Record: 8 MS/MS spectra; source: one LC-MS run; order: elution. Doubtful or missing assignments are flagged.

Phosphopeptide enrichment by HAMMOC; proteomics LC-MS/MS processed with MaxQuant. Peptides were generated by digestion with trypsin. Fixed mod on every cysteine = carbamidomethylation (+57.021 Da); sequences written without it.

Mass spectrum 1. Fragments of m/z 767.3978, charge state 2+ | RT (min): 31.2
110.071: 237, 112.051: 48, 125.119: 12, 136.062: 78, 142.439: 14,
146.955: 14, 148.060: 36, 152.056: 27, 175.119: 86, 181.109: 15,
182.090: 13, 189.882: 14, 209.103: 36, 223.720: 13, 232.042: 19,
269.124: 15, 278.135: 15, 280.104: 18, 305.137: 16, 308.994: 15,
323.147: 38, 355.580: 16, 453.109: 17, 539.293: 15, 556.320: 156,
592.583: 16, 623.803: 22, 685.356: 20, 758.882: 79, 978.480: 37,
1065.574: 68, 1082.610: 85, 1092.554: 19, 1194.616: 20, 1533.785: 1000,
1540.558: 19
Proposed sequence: ANHEGALREPGNLR 0.90
Mods: none; Chemical formula: C63H104N24O21; Monoisotopic mass: 1532.7808 Da; Error: +0.2 ppm; Intensity explained: 80%; Bond coverage: 6 of 13
Fragment matches:
110.071: 237 immonium H, 112.051: 48 unassigned, 125.119: 12 unassigned, 136.062: 78 unassigned, 142.439: 14 unassigned,
146.955: 14 unassigned, 148.060: 36 unassigned, 152.056: 27 unassigned, 175.119: 86 y1, 181.109: 15 unassigned,
182.090: 13 unassigned, 189.882: 14 unassigned, 209.103: 36 unassigned, 223.720: 13 unassigned, 232.042: 19 unassigned,
269.124: 15 internal-PGN, 278.135: 15 unassigned, 280.104: 18 unassigned, 305.137: 16 b3-H2O, 308.994: 15 unassigned,
323.147: 38 b3, 355.580: 16 unassigned, 453.109: 17 unassigned, 539.293: 15 y5-NH3, 556.320: 156 y5,
592.583: 16 unassigned, 623.803: 22 b12 2+, 685.356: 20 y6, 758.882: 79 precursor-NH3 2+, 978.480: 37 b9,
1065.574: 68 y10-NH3, 1082.610: 85 y10, 1092.554: 19 unassigned, 1194.616: 20 y11-NH3, 1533.785: 1000 precursor,
1540.558: 19 unassigned

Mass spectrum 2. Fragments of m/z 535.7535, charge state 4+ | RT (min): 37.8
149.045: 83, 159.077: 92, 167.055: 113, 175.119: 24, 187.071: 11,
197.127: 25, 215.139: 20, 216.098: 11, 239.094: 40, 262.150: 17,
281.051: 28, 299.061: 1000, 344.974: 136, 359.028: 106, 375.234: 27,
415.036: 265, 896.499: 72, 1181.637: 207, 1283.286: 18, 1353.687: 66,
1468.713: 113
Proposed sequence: DANEEIDGDERPVTSHLSR 0.90
Mods: none; Chemical formula: C86H138N28O36; Monoisotopic mass: 2138.9829 Da; Error: +1.0 ppm; Intensity explained: 25%; Bond coverage: 8 of 18
Fragment matches:
149.045: 83 unassigned, 159.077: 92 a2, 167.055: 113 unassigned, 175.119: 24 y1, 187.071: 11 b2,
197.127: 25 unassigned, 215.139: 20 unassigned, 216.098: 11 unassigned, 239.094: 40 unassigned, 262.150: 17 y2,
281.051: 28 unassigned, 299.061: 1000 unassigned, 344.974: 136 unassigned, 359.028: 106 unassigned, 375.234: 27 y3,
415.036: 265 unassigned, 896.499: 72 y8, 1181.637: 207 y10, 1283.286: 18 unassigned, 1353.687: 66 y12,
1468.713: 113 y13

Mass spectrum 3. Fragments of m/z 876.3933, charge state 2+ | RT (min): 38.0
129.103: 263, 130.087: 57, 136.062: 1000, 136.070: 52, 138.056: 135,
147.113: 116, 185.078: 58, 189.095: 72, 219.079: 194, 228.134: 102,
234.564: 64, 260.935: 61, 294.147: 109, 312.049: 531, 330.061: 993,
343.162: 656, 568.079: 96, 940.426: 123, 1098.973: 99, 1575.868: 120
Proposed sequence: LNDIEYHESIDEM[+15.9949]K 0.90
Mods: oxidation on M13; Chemical formula: C74H114N18O29S; Monoisotopic mass: 1750.7720 Da; Error: +0.0 ppm; Intensity explained: 27%; Bond coverage: 4 of 13
Fragment matches:
129.103: 263 y1-H2O, 130.087: 57 y1-NH3, 136.062: 1000 unassigned, 136.070: 52 unassigned, 138.056: 135 unassigned,
147.113: 116 y1, 185.078: 58 unassigned, 189.095: 72 unassigned, 219.079: 194 unassigned, 228.134: 102 b2,
234.564: 64 unassigned, 260.935: 61 unassigned, 294.147: 109 y2, 312.049: 531 unassigned, 330.061: 993 unassigned,
343.162: 656 b3, 568.079: 96 unassigned, 940.426: 123 unassigned, 1098.973: 99 unassigned, 1575.868: 120 unassigned

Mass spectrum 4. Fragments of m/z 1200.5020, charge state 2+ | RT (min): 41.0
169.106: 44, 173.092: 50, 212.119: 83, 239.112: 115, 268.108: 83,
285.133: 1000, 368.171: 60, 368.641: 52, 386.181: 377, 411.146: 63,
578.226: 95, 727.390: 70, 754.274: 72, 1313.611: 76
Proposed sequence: FHTLSGGKPQMEGADDYTESDD 0.60
Fragment matches:
169.106: 44 unassigned, 173.092: 50 unassigned, 212.119: 83 unassigned, 239.112: 115 internal-HT, 268.108: 83 unassigned,
285.133: 1000 b2, 368.171: 60 b3-H2O, 368.641: 52 unassigned, 386.181: 377 b3, 411.146: 63 unassigned,
578.226: 95 unassigned, 727.390: 70 unassigned, 754.274: 72 unassigned, 1313.611: 76 b12

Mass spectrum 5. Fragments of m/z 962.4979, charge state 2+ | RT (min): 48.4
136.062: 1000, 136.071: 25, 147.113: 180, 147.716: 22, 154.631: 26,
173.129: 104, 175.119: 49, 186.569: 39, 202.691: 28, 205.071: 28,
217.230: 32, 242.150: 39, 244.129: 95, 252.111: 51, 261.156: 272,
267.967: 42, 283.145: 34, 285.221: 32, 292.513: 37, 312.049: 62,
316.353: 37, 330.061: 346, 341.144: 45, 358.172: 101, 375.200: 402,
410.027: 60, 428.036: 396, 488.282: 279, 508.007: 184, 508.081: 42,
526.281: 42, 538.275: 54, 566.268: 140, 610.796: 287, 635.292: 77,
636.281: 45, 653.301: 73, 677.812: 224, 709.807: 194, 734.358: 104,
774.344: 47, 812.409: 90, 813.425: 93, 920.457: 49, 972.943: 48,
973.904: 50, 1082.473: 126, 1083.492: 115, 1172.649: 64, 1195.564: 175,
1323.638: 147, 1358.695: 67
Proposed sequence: SINGGHSVSNELQLLNNK 0.99
Mods: none; Chemical formula: C80H134N26O29; Monoisotopic mass: 1922.9810 Da; Error: +0.1 ppm; Intensity explained: 36%; Bond coverage: 8 of 17
Fragment matches:
136.062: 1000 unassigned, 136.071: 25 unassigned, 147.113: 180 y1, 147.716: 22 unassigned, 154.631: 26 unassigned,
173.129: 104 a2, 175.119: 49 unassigned, 186.569: 39 unassigned, 202.691: 28 unassigned, 205.071: 28 unassigned,
217.230: 32 unassigned, 242.150: 39 unassigned, 244.129: 95 y2-NH3, 252.111: 51 internal-GGH, 261.156: 272 y2,
267.967: 42 unassigned, 283.145: 34 unassigned, 285.221: 32 unassigned, 292.513: 37 unassigned, 312.049: 62 unassigned,
316.353: 37 unassigned, 330.061: 346 unassigned, 341.144: 45 unassigned, 358.172: 101 y3-NH3, 375.200: 402 y3,
410.027: 60 unassigned, 428.036: 396 unassigned, 488.282: 279 y4, 508.007: 184 unassigned, 508.081: 42 unassigned,
526.281: 42 unassigned, 538.275: 54 a6, 566.268: 140 b6, 610.796: 287 unassigned, 635.292: 77 b7-H2O,
636.281: 45 b7-NH3, 653.301: 73 b7, 677.812: 224 unassigned, 709.807: 194 unassigned, 734.358: 104 b8-H2O,
774.344: 47 unassigned, 812.409: 90 unassigned, 813.425: 93 unassigned, 920.457: 49 unassigned, 972.943: 48 unassigned,
973.904: 50 unassigned, 1082.473: 126 unassigned, 1083.492: 115 unassigned, 1172.649: 64 unassigned, 1195.564: 175 b12,
1323.638: 147 b13, 1358.695: 67 unassigned

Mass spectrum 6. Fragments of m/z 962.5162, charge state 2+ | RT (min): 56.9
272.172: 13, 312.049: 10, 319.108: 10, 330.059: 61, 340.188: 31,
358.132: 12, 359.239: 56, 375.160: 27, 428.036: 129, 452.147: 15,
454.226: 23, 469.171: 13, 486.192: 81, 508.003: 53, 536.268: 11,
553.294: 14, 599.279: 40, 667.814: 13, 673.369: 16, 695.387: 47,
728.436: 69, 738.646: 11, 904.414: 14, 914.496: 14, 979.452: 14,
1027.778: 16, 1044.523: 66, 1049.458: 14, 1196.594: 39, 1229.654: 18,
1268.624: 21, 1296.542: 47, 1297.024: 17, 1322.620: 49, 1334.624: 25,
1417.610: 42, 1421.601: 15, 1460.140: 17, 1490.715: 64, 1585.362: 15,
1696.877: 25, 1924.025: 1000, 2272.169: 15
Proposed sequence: ARPAIADLSDADGAAQLLR 0.60
Fragment matches:
272.172: 13 unassigned, 312.049: 10 unassigned, 319.108: 10 unassigned, 330.059: 61 unassigned, 340.188: 31 unassigned,
358.132: 12 unassigned, 359.239: 56 unassigned, 375.160: 27 unassigned, 428.036: 129 unassigned, 452.147: 15 unassigned,
454.226: 23 unassigned, 469.171: 13 unassigned, 486.192: 81 unassigned, 508.003: 53 unassigned, 536.268: 11 unassigned,
553.294: 14 unassigned, 599.279: 40 unassigned, 667.814: 13 unassigned, 673.369: 16 unassigned, 695.387: 47 b7,
728.436: 69 y7, 738.646: 11 unassigned, 904.414: 14 unassigned, 914.496: 14 y9, 979.452: 14 unassigned,
1027.778: 16 unassigned, 1044.523: 66 unassigned, 1049.458: 14 unassigned, 1196.594: 39 b12, 1229.654: 18 y12,
1268.624: 21 unassigned, 1296.542: 47 unassigned, 1297.024: 17 unassigned, 1322.620: 49 unassigned, 1334.624: 25 unassigned,
1417.610: 42 unassigned, 1421.601: 15 unassigned, 1460.140: 17 unassigned, 1490.715: 64 unassigned, 1585.362: 15 unassigned,
1696.877: 25 y17, 1924.025: 1000 precursor, 2272.169: 15 unassigned

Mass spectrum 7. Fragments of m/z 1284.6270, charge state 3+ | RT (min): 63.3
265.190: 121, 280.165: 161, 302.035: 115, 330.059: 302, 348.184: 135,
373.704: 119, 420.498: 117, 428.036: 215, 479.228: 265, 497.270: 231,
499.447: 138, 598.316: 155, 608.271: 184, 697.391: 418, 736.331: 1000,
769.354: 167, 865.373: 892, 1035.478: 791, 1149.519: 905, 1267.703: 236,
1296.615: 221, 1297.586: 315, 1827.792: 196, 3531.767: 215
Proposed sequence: DGKPVTVTVELQQSNQTQVDSSTIFNGIEGAEMSNK 0.90
Mods: none; Chemical formula: C161H263N45O62S; Monoisotopic mass: 3850.8531 Da; Error: +1.6 ppm; Intensity explained: 68%; Bond coverage: 11 of 35
Fragment matches:
265.190: 121 unassigned, 280.165: 161 unassigned, 302.035: 115 unassigned, 330.059: 302 unassigned, 348.184: 135 y3,
373.704: 119 unassigned, 420.498: 117 unassigned, 428.036: 215 unassigned, 479.228: 265 y4, 497.270: 231 b5,
499.447: 138 unassigned, 598.316: 155 b6, 608.271: 184 y5, 697.391: 418 b7, 736.331: 1000 y7,
769.354: 167 unassigned, 865.373: 892 y8, 1035.478: 791 y10, 1149.519: 905 y11, 1267.703: 236 b12,
1296.615: 221 unassigned, 1297.586: 315 unassigned, 1827.792: 196 unassigned, 3531.767: 215 unassigned

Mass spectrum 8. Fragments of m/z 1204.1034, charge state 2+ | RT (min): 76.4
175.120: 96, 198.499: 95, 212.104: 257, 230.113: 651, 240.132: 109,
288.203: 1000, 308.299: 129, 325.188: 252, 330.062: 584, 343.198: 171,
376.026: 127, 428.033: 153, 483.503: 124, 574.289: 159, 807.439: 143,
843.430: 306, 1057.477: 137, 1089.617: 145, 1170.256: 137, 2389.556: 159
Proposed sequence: GATLIGSGIETM[+15.9949]QQISMVGNDLR 0.35; alternatively GATLIGSGIETMQQISM[+15.9949]VGNDLR 0.25
The doubt is over which residue is modified.
Fragment matches (best match):
175.120: 96 y1, 198.499: 95 unassigned, 212.104: 257 b3-H2O, 230.113: 651 b3, 240.132: 109 unassigned,
288.203: 1000 y2, 308.299: 129 unassigned, 325.188: 252 b4-H2O, 330.062: 584 unassigned, 343.198: 171 b4,
376.026: 127 unassigned, 428.033: 153 unassigned, 483.503: 124 unassigned, 574.289: 159 y5, 807.439: 143 unassigned,
843.430: 306 unassigned, 1057.477: 137 unassigned, 1089.617: 145 unassigned, 1170.256: 137 unassigned, 2389.556: 159 unassigned